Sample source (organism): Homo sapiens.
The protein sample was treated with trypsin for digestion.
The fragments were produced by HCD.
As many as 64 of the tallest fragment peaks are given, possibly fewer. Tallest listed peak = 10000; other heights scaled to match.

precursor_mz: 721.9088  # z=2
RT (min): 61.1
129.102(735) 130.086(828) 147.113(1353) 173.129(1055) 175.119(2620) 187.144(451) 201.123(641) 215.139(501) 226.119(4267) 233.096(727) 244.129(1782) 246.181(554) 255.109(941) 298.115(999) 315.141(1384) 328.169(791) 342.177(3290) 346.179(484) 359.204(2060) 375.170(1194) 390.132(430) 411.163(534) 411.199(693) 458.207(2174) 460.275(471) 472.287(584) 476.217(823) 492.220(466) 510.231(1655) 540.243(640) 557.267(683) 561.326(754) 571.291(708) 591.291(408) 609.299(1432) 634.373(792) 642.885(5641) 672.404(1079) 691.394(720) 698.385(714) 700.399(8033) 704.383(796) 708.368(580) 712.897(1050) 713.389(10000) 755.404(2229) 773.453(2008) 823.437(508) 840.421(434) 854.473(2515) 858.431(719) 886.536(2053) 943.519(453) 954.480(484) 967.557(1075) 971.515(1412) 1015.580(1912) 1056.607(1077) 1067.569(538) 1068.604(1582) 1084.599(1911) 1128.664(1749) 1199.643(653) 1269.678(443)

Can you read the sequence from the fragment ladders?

The precursor ion (m/z 721.9088, charge 2+) has a neutral mass of 1441.803 Da.

y series, read from the C-terminus, starting from water plus a proton (19.018):
y1 175.119: +156.101 = R
y3 359.204: +184.085 = perhaps P + S (order unknown)
y4 472.287: +113.083 = L/I
y6 672.404: +200.117 = perhaps L/I + S, or T + V (order unknown)
y7 773.453: +101.049 = T
y8 886.536: +113.083 = L/I
y9 1015.580: +129.044 = E
y10 1128.664: +113.084 = L/I
Last y ion to MH+: 314.15 = perhaps Q + W (order unknown)

The b series is read from the N-terminus and starts from a proton (1.007):
b2 315.141: +314.134 = perhaps Q + W (order unknown)
b4 557.267: +242.126 = perhaps E + L/I, or K + N (order unknown)
b ion 858.431: +301.164 = residues not identified by this step
b ion 971.515: +113.084 = L/I
b ion 1084.599: +113.084 = L/I
What is left from the last b ion to MH+ less water: 340.20 = residues not identified by this step

Between the cleavages of b 858.431 and y 672.404, by the precursor mass: 87.02 = S

Partial sequence: (314.134 Da)LELTSLL(184.085 Da)R. L is written for L/I.

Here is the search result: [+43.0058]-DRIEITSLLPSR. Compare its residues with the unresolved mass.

314.134 Da is [+43.0058]-DR, whose residues add up to 314.134.
184.085 Da is PS, whose residues add up to 184.085.
Its calculated mass is 1441.789 Da, and the precursor gives 1441.803.

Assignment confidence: high
Annotated peaks: 173.13 = internal-SL-CO | 175.12 = y1 | 187.14 = internal-IT-CO | 201.12 = internal-SL | 215.14 = internal-IT | 298.12 = b2-NH3 | 315.14 = b2 | 342.18 = y3-NH3 | 359.20 = y3 | 411.20 = b3-NH3 | 472.29 = y4 | 540.24 = b4-NH3 | 557.27 = b4 | 634.37 = y11-NH3(2+) | 642.89 = y11(2+) | 672.40 = y6 | 712.90 = parent-H2O(2+) | 713.39 = parent-NH3(2+) | 773.45 = y7 | 840.42 = b7-H2O | 858.43 = b7 | 886.54 = y8 | 943.52 = a8 | 971.52 = b8 | 1015.58 = y9 | 1056.61 = a9 | 1067.57 = b9-NH3 | 1084.60 = b9 | 1128.66 = y10